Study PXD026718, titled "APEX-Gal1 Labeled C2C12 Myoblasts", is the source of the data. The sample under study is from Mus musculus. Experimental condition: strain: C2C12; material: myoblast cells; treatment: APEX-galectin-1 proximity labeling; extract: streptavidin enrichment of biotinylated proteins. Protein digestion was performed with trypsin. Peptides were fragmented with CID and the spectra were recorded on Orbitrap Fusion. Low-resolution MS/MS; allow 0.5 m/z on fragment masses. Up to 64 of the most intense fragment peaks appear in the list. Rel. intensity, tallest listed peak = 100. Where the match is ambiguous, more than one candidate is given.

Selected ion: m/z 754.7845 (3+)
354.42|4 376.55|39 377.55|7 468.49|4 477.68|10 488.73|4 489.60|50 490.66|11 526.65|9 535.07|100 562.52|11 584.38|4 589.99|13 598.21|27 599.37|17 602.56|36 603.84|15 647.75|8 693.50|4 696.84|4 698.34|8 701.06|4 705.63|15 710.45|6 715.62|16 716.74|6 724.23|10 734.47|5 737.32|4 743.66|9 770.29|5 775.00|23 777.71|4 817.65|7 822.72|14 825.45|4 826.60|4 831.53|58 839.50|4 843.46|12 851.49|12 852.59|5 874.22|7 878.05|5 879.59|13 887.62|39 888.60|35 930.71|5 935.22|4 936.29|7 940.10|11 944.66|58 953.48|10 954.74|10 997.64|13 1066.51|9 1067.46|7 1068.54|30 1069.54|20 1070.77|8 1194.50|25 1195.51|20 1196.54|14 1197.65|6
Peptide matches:
#1 LRPEDITQIQPQQLLLK(tmt) (0.99)
Mods: a TMT 6/10/11-plex tag on K17; Theoretical neutral mass: 2261.3310 Da; Share of listed intensity explained: 52%; Cleavages seen: 10 of 16; Protein match: Integrin beta-1 (Itgb1, P09055); Location: 106-122; Species: Mus musculus
Peak identities: y1 (376.55) | y1 13C (377.55) | b8^2 (477.68) | y2 (489.60) | y2 13C (490.66) | y7^2 (535.07) | y3-18 (584.38) | b10^2 (598.21) | y3 (602.56) | y4 (715.62) | y4 13C (716.74) | b6 (724.23) | y11^2 (770.29) | y12-18^2 (817.65) | b7 (825.45) | y5 (843.46) | b15^2 (887.62) | b8 (953.48) | b9 (1066.51) | b9 13C (1067.46) | y7 (1068.54) | y7 13C (1069.54) | b10 (1194.50) | b10 13C (1195.51)